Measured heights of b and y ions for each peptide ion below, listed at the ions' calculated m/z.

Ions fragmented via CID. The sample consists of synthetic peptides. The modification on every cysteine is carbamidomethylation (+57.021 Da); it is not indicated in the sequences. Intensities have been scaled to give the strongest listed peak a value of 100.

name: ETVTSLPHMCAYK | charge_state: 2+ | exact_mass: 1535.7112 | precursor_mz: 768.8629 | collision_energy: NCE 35
(310.176 2) [y2] / (330.166 1) [b3] / (381.213 2) [y3] /
(431.214 3) [b4] / (453.702 4) [y7^2] / (510.244 1) [y8^2] /
(518.246 2) [b5] / (541.244 7) [y4] / (553.760 3) [y9^2] /
(578.760 6) [b10^2] / (604.284 12) [y10^2] / (614.278 3) [b11^2] /
(631.330 6) [b6] / (653.818 13) [y11^2] / (672.284 6) [y5] /
(695.810 8) [b12^2] / (704.342 18) [y12^2] / (728.383 3) [b7] /
(809.343 3) [y6] / (865.441 2) [b8] / (906.396 100) [y7] /
(996.482 4) [b9] / (1019.480 13) [y8] / (1106.512 14) [y9] /
(1156.513 2) [b10] / (1207.560 11) [y10] / (1227.550 2) [b11] /
(1306.628 1) [y11] / (1390.613 7) [b12]

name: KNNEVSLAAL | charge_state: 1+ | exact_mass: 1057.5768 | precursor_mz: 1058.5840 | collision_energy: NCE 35
(486.231 4) [b4] / (585.299 17) [b5] / (672.331 7) [b6] /
(785.415 40) [b7] / (856.452 79) [b8] / (927.489 100) [b9] /
(930.489 1) [y9]

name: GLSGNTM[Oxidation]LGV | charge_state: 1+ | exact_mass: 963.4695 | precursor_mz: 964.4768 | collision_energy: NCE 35
(429.209 4) [b5] / (435.227 12) [y4] / (530.257 5) [b6] /
(536.275 14) [y5] / (650.318 6) [y6] / (677.292 31) [b7] /
(707.339 32) [y7] / (790.376 76) [b8] / (794.371 100) [y8] /
(847.398 35) [b9]

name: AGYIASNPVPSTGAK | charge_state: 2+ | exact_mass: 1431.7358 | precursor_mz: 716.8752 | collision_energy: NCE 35
(275.171 2) [y3] / (292.129 4) [b3] / (376.219 2) [y4] /
(405.213 5) [b4] / (463.251 2) [y5] / (476.250 11) [b5] /
(560.304 70) [y6] / (563.282 7) [b6] / (571.314 9) [y12^2] /
(652.846 7) [y13^2] / (659.372 17) [y7] / (677.325 23) [b7] /
(681.357 2) [y14^2] / (756.425 100) [y8] / (774.378 2) [b8] /
(870.468 22) [y9] / (873.446 33) [b9] / (957.500 29) [y10] /
(1028.537 21) [y11] / (1057.531 2) [b11] / (1141.621 2) [y12] /
(1158.579 2) [b12] / (1286.638 2) [b14]